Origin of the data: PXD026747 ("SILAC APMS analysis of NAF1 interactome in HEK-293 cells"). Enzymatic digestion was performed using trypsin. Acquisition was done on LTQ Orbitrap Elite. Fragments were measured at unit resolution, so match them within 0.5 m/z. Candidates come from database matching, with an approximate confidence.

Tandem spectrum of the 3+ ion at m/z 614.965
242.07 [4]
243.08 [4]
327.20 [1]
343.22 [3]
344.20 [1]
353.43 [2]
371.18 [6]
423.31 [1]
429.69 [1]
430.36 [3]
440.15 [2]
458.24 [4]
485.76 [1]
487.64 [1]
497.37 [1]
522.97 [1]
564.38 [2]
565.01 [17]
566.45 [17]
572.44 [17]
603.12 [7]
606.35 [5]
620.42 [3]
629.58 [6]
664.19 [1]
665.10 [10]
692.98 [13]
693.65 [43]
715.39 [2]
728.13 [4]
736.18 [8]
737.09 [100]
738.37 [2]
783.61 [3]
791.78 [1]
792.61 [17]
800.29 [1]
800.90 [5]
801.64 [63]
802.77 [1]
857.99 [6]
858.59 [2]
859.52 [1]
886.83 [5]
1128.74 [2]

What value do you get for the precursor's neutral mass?
Computed: 1841.873 Da. Method: (m/z − 1.00728) × 3.

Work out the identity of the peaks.
565.01 y11(2+)
629.58 y12(2+) +E
665.10 y13(2+) +A
693.65 y14(2+) +G
737.09 y15(2+) +S
801.64 y16(2+) +E
857.99 y17(2+) +L
572.44 y17(3+)
242.07 b3 +AGL
371.18 b4 +E
458.24 b5 +S
715.39 b8 +GAE
620.42 y12-H2O(2+)
792.61 y16-H2O(2+)
566.45 y17-H2O(3+)
343.22 a4

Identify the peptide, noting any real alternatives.
AGLESGAEPGDGDSDTTK(+4.03)K(+4.03) (0.99)

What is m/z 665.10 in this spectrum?
The peak at m/z 665.10 is the ion y13(2+), which here means the last 13 residues (AEPGDGDSDTTKK), charge 2+.